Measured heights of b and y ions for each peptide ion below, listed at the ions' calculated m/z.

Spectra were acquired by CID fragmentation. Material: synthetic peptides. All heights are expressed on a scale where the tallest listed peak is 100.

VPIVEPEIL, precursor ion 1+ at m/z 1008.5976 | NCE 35
310.213 4 b3
409.281 6 b4
471.281 33 y4
538.324 64 b5
600.324 6 y5
699.392 8 y6
764.419 17 b7
812.476 2 y7
877.503 100 b8
909.529 6 y8

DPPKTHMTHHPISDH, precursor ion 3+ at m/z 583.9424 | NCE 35
568.273 67 y5
740.362 100 b13²⁺
797.875 33 b14²⁺

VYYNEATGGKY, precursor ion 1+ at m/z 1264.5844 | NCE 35
424.219 9 y4
426.202 3 b3
525.267 55 y5
540.245 5 b4
596.304 62 y6
669.288 22 b5
725.346 31 y7
740.325 21 b6
839.389 56 y8
841.373 19 b7
898.394 21 b8
955.416 36 b9
1002.453 100 y9
1083.510 63 b10
1165.516 18 y10

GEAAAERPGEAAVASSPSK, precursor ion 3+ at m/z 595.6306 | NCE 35
187.071 8 b2
258.108 13 b3
329.146 13 b4
331.198 6 y3
338.187 5 y7²⁺
343.167 2 b7²⁺
400.183 10 b5
418.230 22 y4
484.725 7 b10²⁺
505.262 34 y5
520.244 23 b11²⁺
529.225 6 b6
550.783 9 y12²⁺
555.762 87 b12²⁺
576.299 60 y6
605.297 33 b13²⁺
628.833 17 y13²⁺
640.815 37 b14²⁺
675.367 41 y7
684.331 39 b15²⁺
685.326 19 b7
693.355 62 y14²⁺
727.847 7 b16²⁺
728.873 100 y15²⁺
746.404 12 y8
764.392 38 y16²⁺
782.379 3 b8
799.910 96 y17²⁺
817.441 4 y9
819.890 3 b18²⁺
968.443 2 b10
1039.480 2 b11
1100.558 2 y12
1110.517 5 b12

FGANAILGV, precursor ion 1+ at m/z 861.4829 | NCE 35
390.177 9 b4
401.276 2 y4
461.214 19 b5
472.313 4 y5
574.298 81 b6
586.356 4 y6
657.393 2 y7
687.382 100 b7
744.404 28 b8

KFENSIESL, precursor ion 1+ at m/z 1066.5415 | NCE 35
348.177 1 y3
405.213 14 b3
519.256 12 b4
548.293 1 y5
606.288 5 b5
662.336 9 y6
719.372 50 b6
791.378 10 y7
848.415 84 b7
935.447 100 b8
938.447 3 y8

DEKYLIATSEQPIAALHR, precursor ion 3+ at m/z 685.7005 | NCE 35
245.077 3 b2
268.621 1 b4²⁺
284.172 2 y5²⁺
312.178 6 y2
340.714 2 y6²⁺
373.172 5 b3
381.705 1 b6²⁺
389.240 26 y7²⁺
417.224 3 b7²⁺
425.262 9 y3
453.269 5 y8²⁺
496.299 16 y4
511.264 3 b9²⁺
517.791 13 y9²⁺
536.235 10 b4
561.307 11 y10²⁺
567.336 35 y5
575.785 4 b10²⁺
611.831 14 y11²⁺
639.814 70 b11²⁺
647.349 72 y12²⁺
649.319 22 b5
680.420 6 y6
703.891 9 y13²⁺
744.883 8 b13²⁺
760.433 23 y14²⁺
762.403 29 b6
777.473 100 y7
780.401 7 b14²⁺
815.920 6 b15²⁺
833.440 64 b7
841.965 20 y15²⁺
872.462 3 b16²⁺
905.532 24 y8
934.488 9 b8
940.991 8 b17²⁺
1021.520 3 b9
1034.574 3 y9
1121.606 1 y10
1150.563 5 b10
1222.654 1 y11
1278.621 9 b11

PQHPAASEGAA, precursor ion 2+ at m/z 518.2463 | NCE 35
161.092 1 y2
218.114 5 y3
226.119 17 b2
266.137 3 b5²⁺
301.656 3 b6²⁺
345.172 18 b7²⁺
347.156 4 y4
363.178 39 b3
405.691 3 y9²⁺
409.693 16 b8²⁺
434.188 21 y5
438.204 53 b9²⁺
460.230 47 b4
469.720 7 y10²⁺
473.723 100 b10²⁺
505.225 26 y6
531.267 26 b5
576.262 6 y7
602.305 49 b6
673.315 49 y8
689.337 14 b7
810.374 4 y9
818.379 19 b8
875.401 12 b9
946.438 2 b10

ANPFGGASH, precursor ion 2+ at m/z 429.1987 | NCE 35
156.077 2 y1
186.087 18 b2
336.659 100 y7²⁺
371.167 2 y4
393.680 1 y8²⁺
544.251 1 b6
575.257 2 y6
672.310 52 y7

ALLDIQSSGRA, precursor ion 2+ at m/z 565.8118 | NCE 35
185.128 4 b2
246.156 2 y2
298.213 4 b3
303.178 5 y3
359.696 1 y7²⁺
390.210 7 y4
413.239 10 b4
417.209 4 y8²⁺
473.751 40 y9²⁺
477.242 36 y5
521.288 100 b10²⁺
526.324 19 b5
530.293 26 y10²⁺
605.300 30 y6
654.382 11 b6
718.384 11 y7
741.414 5 b7
828.446 2 b8
833.411 15 y8
885.468 2 b9
946.495 9 y9